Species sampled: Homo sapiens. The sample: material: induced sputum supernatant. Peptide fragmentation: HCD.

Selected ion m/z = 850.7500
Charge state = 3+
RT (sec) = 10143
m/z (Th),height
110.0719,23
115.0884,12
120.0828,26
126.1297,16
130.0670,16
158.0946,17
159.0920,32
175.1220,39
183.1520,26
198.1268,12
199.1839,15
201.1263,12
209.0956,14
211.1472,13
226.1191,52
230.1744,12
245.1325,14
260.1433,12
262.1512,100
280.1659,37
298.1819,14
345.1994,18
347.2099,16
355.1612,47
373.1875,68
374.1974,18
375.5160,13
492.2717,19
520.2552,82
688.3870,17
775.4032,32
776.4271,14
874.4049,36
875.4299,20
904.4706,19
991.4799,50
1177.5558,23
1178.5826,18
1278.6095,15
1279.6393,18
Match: [+42.0106]-QGFFPQEPLSVTWSESGQGVTAR (90%)
Elemental formula: C114H168N30O37 | Theoretical neutral mass: 2549.2187 Da | Precursor error: +3.7 ppm | Share of listed intensity explained: 44% | Source protein: Immunoglobulin heavy constant alpha 1 (IGHA1, P01876) | Protein positions: 29-51
Peaks accounted for: F immonium (120.0828); y(1)-NH3 (158.0946); W immonium (159.0920); y(1) (175.1220); y(3) (347.2099); int PQE (355.1612); int FPQ (373.1875); int FFPQ (520.2552); y(7) (688.3870); y(8) (775.4032); y(10) (991.4799); y(11) (1177.5558); y(12) (1278.6095)